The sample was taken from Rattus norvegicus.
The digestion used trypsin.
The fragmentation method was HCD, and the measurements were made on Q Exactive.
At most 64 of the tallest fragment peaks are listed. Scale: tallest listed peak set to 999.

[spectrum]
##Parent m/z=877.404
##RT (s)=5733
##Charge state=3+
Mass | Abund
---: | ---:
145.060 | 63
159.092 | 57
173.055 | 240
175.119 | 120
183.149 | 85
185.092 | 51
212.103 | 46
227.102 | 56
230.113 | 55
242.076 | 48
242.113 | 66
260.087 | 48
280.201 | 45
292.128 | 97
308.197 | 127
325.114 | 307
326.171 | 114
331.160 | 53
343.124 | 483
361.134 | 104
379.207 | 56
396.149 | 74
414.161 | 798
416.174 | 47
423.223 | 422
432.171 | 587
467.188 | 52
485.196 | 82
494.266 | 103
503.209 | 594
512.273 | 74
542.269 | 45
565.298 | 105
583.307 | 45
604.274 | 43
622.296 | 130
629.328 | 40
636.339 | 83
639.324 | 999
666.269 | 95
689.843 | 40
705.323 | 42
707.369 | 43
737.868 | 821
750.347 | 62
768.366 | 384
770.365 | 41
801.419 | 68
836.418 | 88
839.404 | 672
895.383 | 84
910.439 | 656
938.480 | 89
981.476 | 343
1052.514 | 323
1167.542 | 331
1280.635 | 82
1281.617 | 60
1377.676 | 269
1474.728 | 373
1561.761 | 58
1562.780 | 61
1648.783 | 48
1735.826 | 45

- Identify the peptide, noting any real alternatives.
  (carb)-ESTAAYQTSSSPPIDAAAAEPYGFR
Probability: 90%

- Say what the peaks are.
  175.119 -> y1, 379.207 -> y3, 542.269 -> y4, 639.324 -> y5, 768.366 -> y6, 839.404 -> y7, 910.439 -> y8, 981.476 -> y9, 1052.514 -> y10, 1167.542 -> y11, 1280.635 -> y12, 1377.676 -> y13, 1474.728 -> y14, 737.868 -> y14(2+), 1561.761 -> y15, 1648.783 -> y16, 1735.826 -> y17, 173.055 -> b1, 260.087 -> b2, 361.134 -> b3, 432.171 -> b4, 503.209 -> b5, 666.269 -> b6, 895.383 -> b8, 622.296 -> y5-NH3, 242.076 -> b2-H2O, 343.124 -> b3-H2O, 414.161 -> b4-H2O, 485.196 -> b5-H2O, 145.060 -> a1, 185.092 -> internal SP, 212.103 -> internal QT-H2O, 227.102 -> internal EP, 230.113 -> internal QT, 292.128 -> internal YQ, 308.197 -> internal PPI, 326.171 -> internal PID, 331.160 -> internal STAA, 423.223 -> internal PPID, 565.298 -> internal PPIDAA